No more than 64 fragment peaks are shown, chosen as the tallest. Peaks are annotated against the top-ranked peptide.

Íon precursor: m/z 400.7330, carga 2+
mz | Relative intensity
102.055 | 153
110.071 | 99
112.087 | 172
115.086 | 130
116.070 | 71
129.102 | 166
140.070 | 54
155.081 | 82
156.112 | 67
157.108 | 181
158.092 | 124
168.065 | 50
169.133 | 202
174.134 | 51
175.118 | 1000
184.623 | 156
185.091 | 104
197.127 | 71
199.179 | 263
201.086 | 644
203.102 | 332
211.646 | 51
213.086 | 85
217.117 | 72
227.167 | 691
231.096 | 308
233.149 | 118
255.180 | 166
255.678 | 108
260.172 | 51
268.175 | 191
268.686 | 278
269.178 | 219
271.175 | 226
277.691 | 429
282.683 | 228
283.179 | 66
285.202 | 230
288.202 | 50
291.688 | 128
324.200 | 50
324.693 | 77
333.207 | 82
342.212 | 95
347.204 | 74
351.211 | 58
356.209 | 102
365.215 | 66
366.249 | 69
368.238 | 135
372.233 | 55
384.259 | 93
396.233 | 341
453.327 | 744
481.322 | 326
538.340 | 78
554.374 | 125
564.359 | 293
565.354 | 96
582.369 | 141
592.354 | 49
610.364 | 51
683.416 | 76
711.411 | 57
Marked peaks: b2+ (285.202), b4+ (481.322), b5+ (582.369), b5++ (291.688), b6+ (711.411), b6++ (356.209), y2-H2O+ (201.086), b2-NH3+ (268.175), b5-H2O+ (564.359), b5-H2O++ (282.683), b6-H2O++ (347.204), a4+ (453.327), a5+ (554.374), a6+ (683.416), immonium E (102.055), immonium R-NH3 (112.087)
What it could be: {"RKPVTEA": "80%"}
Neutral mass: 799.451 Da

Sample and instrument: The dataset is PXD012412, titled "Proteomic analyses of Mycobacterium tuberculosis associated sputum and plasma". Species listed for the study: Mycobacterium tuberculosis and Homo sapiens. Sample details: extract: FASP tryptic digest. Enzymatic digestion was performed using trypsin. The spectra come from Q Exactive, and fragmentation was by HCD.